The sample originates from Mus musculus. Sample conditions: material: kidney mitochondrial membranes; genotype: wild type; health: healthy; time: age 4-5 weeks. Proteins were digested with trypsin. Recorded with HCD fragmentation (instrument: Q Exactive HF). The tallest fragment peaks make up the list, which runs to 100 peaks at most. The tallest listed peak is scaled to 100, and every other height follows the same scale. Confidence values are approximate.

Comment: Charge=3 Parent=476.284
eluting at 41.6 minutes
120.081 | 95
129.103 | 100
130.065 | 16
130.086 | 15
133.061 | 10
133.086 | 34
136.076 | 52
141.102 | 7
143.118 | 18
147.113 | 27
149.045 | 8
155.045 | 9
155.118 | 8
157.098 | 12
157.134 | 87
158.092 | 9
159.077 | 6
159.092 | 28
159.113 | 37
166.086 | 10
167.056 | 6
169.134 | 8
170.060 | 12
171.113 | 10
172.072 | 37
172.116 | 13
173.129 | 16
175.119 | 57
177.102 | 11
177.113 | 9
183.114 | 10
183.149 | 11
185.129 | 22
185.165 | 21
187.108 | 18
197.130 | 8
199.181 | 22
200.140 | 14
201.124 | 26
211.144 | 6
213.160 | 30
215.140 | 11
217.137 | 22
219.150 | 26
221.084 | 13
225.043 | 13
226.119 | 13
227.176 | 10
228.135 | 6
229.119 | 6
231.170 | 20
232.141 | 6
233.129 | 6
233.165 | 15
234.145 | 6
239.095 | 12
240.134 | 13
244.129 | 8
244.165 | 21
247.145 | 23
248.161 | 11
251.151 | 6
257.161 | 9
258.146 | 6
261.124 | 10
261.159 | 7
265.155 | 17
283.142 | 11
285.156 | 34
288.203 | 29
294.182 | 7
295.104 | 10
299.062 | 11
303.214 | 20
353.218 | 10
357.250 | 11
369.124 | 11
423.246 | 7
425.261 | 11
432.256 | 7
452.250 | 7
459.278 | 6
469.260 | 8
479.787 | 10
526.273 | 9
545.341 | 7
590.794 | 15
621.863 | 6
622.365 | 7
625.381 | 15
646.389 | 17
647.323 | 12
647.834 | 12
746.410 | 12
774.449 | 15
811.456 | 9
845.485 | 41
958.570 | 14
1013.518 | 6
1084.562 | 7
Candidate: ALGNLLAQTIEKR
Confidence: very high, 99%
Modifications: none; Chemical formula: C62H111N19O19; Theoretical neutral mass: 1425.8304 Da; Cleavages seen: 9 of 12; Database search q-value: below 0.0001; Organism: Mus musculus; Observed mass: 1425.830 Da; Peptide ends: one end was not made by the enzyme; Stretches of unproven order: A1-L2, G3-L5
Annotated peaks: 157.134 a2; 158.092 y1-NH3; 175.119 y1; 185.129 b2; 303.214 y2; 423.246 y7++; 432.256 y3; 452.250 b5-NH3; 479.787 y8++; 545.341 y4; 621.863 y11++; 622.365 y11++ 13C; 646.389 y5; 774.449 y6; 845.485 y7; 958.570 y8